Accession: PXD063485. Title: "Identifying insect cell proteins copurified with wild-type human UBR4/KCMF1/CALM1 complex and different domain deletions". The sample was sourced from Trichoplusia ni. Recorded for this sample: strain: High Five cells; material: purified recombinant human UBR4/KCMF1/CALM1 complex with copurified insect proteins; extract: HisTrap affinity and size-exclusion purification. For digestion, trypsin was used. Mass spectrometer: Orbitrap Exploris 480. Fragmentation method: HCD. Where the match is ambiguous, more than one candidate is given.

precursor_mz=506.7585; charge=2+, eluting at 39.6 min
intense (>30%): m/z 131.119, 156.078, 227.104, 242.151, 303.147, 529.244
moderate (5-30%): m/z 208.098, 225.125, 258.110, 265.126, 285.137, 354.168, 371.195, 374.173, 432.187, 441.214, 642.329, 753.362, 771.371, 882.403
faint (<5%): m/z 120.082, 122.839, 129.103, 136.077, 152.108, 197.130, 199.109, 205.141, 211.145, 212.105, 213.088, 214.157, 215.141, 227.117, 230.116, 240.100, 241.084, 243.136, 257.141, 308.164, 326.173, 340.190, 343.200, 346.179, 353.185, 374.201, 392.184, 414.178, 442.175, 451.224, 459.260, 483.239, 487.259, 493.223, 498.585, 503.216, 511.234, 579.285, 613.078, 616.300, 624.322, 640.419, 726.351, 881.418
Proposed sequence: LQEIPEFH
Estimated probability: 99%
Calculated mass: 1011.5025 Da; Mass error: -0.1 ppm; Intensity explained: 80%; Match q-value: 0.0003; Protein's organism: Trichoplusia ni
Explained peaks:
immonium F 120.082
y1 156.078
int. PE-28 199.109
int. IP 211.145
a2 214.157
int. EI-28 215.141
b2-17 225.125
int. PE 227.104
int. QE-28 230.116
int. QE-18 240.100
b2 242.151
int. EI 243.136
int. QE 258.110
y4^2+ 265.126
y2-18 285.137
y2 303.147
int. EIP 340.190
a3 343.200
b3-18 353.185
b3-17 354.168
b3 371.195
int. PEF 374.173
y3-18 414.178
y3 432.187
y7-18^2+ 441.214
int. IPEF 487.259
y4-18 511.234
y4 529.244
y5-18 624.322
y5 642.329
y6-18 753.362
y6 771.371
y7-18 881.418
y7-17 882.403